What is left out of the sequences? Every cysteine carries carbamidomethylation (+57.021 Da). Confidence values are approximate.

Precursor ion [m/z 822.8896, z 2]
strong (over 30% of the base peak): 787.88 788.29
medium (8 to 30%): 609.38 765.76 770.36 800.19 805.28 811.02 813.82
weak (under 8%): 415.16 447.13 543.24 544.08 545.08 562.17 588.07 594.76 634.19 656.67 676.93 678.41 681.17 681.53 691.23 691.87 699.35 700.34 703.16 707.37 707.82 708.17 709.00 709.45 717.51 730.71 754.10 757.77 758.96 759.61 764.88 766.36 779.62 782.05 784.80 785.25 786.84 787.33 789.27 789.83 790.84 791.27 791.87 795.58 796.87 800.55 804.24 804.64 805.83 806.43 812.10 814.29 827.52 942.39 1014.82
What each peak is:
| m/z | ion |
|---|---|
| 447.13 | y(3) +YHK |
| 827.52 | y(7) |
| 942.39 | y(8) +D |
| 415.16 | b(4) |
| 543.24 | b(6) +GA |
| 703.16 | b(7) +C |
| 800.19 | b(8)-H2O |
| 813.82 | p-H2O²⁺ |
| 544.08 | b(6) M+1 |
Rank 1: LAETGACDPPSVYHK (confidence 90%)
Share of listed intensity explained: 10%; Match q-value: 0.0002; Observed mass: 1643.765 Da; Order not shown by the fragments: L1-T4, G5-A6, P9-V12, Y13-K15

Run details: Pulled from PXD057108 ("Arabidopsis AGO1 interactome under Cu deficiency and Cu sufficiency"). Sample origin: Arabidopsis thaliana. Conditions of this sample: strain: Col-0; material: seedlings; time: 12 days growth; extract: Strep-Tactin affinity purification of TST-AGO1 complexes. Protease used: trypsin. Mass spectrometer: Orbitrap Fusion. Fragmentation method: CID. Fragment masses are of low resolution, good to about 0.5 m/z.